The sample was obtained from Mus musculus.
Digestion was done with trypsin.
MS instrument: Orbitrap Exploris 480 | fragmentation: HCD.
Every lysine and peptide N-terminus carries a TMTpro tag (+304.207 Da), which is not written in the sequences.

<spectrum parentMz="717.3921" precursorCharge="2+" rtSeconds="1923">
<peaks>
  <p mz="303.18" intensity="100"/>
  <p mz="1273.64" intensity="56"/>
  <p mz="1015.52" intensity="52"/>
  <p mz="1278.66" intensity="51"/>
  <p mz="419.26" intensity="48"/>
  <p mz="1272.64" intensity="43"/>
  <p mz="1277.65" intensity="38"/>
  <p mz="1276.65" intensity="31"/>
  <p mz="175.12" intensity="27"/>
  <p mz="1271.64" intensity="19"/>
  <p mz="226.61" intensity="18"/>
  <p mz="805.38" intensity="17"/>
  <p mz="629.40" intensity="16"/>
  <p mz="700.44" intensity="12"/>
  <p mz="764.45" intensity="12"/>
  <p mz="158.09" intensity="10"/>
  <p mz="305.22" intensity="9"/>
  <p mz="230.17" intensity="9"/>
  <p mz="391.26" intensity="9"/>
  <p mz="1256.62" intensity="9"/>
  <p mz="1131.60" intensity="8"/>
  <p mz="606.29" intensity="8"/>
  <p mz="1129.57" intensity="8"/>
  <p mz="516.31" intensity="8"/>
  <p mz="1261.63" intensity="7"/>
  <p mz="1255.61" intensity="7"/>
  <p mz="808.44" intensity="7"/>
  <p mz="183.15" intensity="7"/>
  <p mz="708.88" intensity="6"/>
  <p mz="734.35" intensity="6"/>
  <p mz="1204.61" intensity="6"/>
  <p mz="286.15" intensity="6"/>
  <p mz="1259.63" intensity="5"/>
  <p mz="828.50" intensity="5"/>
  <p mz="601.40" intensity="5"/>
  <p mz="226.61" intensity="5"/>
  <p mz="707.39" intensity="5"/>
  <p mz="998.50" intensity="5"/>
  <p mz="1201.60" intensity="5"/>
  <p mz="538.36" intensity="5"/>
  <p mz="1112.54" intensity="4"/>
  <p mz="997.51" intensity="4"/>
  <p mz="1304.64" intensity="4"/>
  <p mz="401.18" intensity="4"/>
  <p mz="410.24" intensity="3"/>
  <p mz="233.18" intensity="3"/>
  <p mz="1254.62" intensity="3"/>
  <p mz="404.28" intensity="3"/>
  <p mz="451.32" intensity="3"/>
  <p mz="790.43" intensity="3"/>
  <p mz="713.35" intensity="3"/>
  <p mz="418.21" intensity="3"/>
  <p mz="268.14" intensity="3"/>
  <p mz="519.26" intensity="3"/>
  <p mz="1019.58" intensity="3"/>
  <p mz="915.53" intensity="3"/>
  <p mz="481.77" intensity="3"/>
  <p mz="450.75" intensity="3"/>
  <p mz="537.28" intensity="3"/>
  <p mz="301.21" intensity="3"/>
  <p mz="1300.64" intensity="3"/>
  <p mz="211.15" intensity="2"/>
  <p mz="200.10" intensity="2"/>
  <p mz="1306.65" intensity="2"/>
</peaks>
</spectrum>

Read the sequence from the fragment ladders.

The neutral mass calculated from the precursor m/z 717.3921 and charge 2+ is 1432.770 Da.

Here is the y series, read from the C-terminus and starting from water plus a proton (19.018):
y1 175.12: +156.10 = R
y? 303.18: +128.06 = possibly Q, or A + G
y? 418.21: +115.03 = D
y? 519.26: +101.05 = T
y? 606.29: +87.03 = S
y? 734.35: +128.06 = Q
y? 805.38: +71.03 = A
y? 1015.52: +210.14 = possibly L/I + P
How far from the last y ion to MH+? 418.26 = N with the terminal +304.21

b ions read from the N-terminal end; the starting point is a proton (1.007):
b1 419.26: +418.25 = N with the terminal +304.21
b2 516.31: +97.05 = P
b3 629.40: +113.09 = L/I
b4 700.44: +71.04 = A
b5 828.50: +128.06 = Q
b6 915.53: +87.03 = S
b8 1131.60: +216.07 = possibly D + T, or E + S
MH+ less water exceeds the last b ion by 284.17, corresponding to possibly Q + R

From these steps alone: NPLAQSTD[gap 128.06]R. Any L could be I.

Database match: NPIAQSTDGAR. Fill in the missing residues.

128.06 = GA (calculated 128.059)
The whole peptide comes to 1432.759 Da, against 1432.770 measured.

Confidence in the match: secure, 99%
Interpreted peaks: 175.12 [y1+] | 303.18 [y3+] | 418.21 [y4+] | 519.26 [y5+] | 606.29 [y6+] | 734.35 [y7+] | 805.38 [y8+] | 1015.52 [y10+] | 419.26 [b1+] | 516.31 [b2+] | 629.40 [b3+] | 700.44 [b4+] | 828.50 [b5+] | 915.53 [b6+] | 1131.60 [b8+] | 158.09 [y1-NH3+] | 286.15 [y3-NH3+] | 401.18 [y4-NH3+] | 997.51 [y10-H2O+] | 998.50 [y10-NH3+] | 391.26 [a1+] | 601.40 [a3+] | 708.88 [prec-NH3++] | 183.15 [int PI-CO] | 200.10 [int AQ] | 211.15 [int PI] | 410.24 [int PIAQ] | 305.22 [tag ion]
Apparently also in the isolation window: VSSETHQGPGTPESK, charge 3, m/z 717.06; its peaks: 451.32 [y1+] | 538.36 [y2+] | 707.39 [b4+] | 764.45 [y4+] | 808.44 [b5+] | 1019.58 [y7+]